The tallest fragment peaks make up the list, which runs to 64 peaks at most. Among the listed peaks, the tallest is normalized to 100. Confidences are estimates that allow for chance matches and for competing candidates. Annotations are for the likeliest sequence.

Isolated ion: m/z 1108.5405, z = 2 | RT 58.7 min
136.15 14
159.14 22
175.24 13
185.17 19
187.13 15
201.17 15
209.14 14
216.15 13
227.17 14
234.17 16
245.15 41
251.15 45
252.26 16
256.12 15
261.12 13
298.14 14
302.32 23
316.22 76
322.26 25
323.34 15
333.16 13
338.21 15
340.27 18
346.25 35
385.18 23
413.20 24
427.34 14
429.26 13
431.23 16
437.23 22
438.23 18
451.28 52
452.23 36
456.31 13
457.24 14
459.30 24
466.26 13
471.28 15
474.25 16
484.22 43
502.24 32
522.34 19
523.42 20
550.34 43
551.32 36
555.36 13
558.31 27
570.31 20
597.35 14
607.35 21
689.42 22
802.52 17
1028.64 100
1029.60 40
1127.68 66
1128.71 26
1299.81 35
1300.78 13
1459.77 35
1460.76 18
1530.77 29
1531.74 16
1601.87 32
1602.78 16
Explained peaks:
159.14: a_2
175.24: y_1
187.13: b_2
302.32: b_3
346.25: y_4
413.20: b_4-H2O
431.23: b_4
459.30: y_5
474.25: a_5
484.22: b_5-H2O
502.24: b_5
555.36: y_11-H2O++
558.31: y_6
597.35: b_6-H2O
689.42: y_7
802.52: y_8
1028.64: y_10
1029.60: y_10 isotope
1127.68: y_11
1128.71: y_11 isotope
1299.81: y_13
1300.78: y_13 isotope
1459.77: y_14
1460.76: y_14 isotope
1530.77: y_15
1531.74: y_15 isotope
1601.87: y_16
1602.78: y_16 isotope
What it could be:
- SVDEAIAAC(cam)GDVPEIMVIGGGR	0.99
Modified residues: carbamidomethylation on C9
Elemental formula: C92H154N26O33S2
Monoisotopic mass: 2215.0613 Da
Precursor mass error: +2.3 ppm
Bonds covered: 16 of 21
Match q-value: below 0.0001
From protein: Dihydrofolate reductase (folA, P0ABQ4)
Protein's organism: Escherichia coli
Observed mass: 2215.066 Da
Order taken from the database: S1-V2, G10-D11, P13-E14

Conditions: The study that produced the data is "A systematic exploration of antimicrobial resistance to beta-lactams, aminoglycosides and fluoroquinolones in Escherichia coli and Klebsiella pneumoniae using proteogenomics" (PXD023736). Sample organism: Escherichia coli. Recorded for this sample: material: cell pellet; medium: Mueller-Hinton II broth; time: overnight culture. Proteolysis: trypsin. Setup: Orbitrap Fusion Lumos, HCD. MS2 resolution: low (0.5 m/z tolerance).